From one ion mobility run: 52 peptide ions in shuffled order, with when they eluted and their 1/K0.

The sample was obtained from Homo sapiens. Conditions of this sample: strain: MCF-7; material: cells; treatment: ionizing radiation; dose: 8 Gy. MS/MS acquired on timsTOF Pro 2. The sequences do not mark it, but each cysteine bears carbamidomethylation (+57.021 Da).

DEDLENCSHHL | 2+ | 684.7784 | 10.7 min | 0.967
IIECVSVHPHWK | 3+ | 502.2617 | 20.6 min | 0.803
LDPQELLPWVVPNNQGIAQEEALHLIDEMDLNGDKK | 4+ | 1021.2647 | 84.9 min | 0.977
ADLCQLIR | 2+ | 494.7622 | 33.4 min | 0.829
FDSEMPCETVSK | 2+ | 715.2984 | 20.7 min | 0.977
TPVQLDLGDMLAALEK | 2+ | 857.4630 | 83.9 min | 1.116
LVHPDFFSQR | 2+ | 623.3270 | 28.0 min | 0.958
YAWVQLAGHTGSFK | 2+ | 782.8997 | 37.9 min | 1.099
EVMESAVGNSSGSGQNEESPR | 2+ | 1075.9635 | 12.0 min | 1.152
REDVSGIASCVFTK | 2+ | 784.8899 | 32.6 min | 1.048
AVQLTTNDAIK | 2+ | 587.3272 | 18.2 min | 0.920
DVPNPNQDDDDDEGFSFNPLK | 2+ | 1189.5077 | 58.9 min | 1.251
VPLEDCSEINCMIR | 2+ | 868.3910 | 45.1 min | 1.088
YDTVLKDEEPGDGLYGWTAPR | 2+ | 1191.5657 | 51.2 min | 1.263
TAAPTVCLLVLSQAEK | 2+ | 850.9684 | 59.3 min | 1.119
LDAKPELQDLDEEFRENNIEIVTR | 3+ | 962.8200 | 60.9 min | 1.019
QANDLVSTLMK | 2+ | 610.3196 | 42.8 min | 0.929
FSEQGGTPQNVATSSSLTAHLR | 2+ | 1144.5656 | 30.0 min | 1.259
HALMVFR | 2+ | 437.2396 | 16.9 min | 0.835
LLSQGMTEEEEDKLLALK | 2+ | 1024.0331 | 50.3 min | 1.329
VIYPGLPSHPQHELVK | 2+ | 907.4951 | 25.5 min | 1.146
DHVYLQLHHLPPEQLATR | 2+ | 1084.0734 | 31.9 min | 1.218
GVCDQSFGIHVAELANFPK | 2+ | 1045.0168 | 60.6 min | 1.228
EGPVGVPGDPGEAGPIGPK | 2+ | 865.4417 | 34.5 min | 1.084
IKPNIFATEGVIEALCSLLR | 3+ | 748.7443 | 88.0 min | 0.924
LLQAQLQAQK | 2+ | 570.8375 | 14.9 min | 0.902
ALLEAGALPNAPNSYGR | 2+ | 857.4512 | 42.1 min | 1.096
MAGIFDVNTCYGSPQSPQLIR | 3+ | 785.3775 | 63.6 min | 0.970
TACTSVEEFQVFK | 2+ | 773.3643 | 43.9 min | 1.037
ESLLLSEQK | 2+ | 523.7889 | 20.0 min | 0.877
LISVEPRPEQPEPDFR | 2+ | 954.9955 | 33.0 min | 1.159
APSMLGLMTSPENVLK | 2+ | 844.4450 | 69.7 min | 1.154
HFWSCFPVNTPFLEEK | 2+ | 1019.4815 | 67.2 min | 1.180
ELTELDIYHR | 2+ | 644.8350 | 29.8 min | 0.962
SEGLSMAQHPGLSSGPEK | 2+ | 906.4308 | 18.2 min | 1.147
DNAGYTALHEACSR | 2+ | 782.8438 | 12.5 min | 1.073
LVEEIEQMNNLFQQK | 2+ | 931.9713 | 62.5 min | 1.132
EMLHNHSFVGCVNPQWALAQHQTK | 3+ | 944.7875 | 35.1 min | 1.046
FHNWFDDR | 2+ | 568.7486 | 25.6 min | 0.905
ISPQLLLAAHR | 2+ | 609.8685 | 31.2 min | 0.976
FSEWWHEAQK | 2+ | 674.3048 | 24.9 min | 0.967
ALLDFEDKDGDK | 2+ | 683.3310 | 26.3 min | 0.998
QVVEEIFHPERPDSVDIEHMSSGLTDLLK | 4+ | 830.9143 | 73.5 min | 0.970
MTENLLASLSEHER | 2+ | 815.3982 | 39.5 min | 1.119
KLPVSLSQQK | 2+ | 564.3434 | 11.2 min | 0.904
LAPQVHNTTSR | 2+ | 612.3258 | 2.0 min | 0.927
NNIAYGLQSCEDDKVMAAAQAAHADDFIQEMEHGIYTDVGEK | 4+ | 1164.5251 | 76.6 min | 1.273
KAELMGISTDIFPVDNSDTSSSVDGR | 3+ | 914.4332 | 63.0 min | 1.017
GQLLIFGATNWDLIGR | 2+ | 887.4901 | 81.5 min | 1.132
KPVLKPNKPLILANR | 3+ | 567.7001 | 11.9 min | 0.877
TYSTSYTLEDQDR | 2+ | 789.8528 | 18.0 min | 1.023
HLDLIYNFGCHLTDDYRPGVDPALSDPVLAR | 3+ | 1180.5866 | 70.8 min | 1.166